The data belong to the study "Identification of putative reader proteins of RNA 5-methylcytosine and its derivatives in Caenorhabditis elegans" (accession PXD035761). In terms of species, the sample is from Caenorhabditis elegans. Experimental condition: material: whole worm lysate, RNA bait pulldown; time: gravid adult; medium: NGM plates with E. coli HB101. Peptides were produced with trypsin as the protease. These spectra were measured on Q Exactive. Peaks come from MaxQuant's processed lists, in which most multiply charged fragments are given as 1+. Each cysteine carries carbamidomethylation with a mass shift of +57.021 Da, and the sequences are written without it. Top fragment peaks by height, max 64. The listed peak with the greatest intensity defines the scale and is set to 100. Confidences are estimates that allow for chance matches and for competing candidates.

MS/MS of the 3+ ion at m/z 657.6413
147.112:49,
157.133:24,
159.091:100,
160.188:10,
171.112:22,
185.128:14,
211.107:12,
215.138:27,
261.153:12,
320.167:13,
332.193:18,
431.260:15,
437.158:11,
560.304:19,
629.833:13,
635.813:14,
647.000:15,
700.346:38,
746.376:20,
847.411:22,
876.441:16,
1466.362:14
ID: EEGRFVFECAWEVANK - 0.90
Molecular formula: C88H127N23O27S; Calculated mass: 1969.8992 Da; Bond coverage: 6 of 15; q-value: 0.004; Protein match: Glycogen [starch] synthase (gsy-1, Q9U2D9); Position in protein: 41-56; Observed mass: 1969.902 Da
Ion assignments: 147.112 y1; 261.153 y2; 332.193 y3; 431.260 y4; 560.304 y5; 746.376 y6; 700.346 b6-18; 847.411 b7-18; 171.112 internal-VA; 159.091 immonium W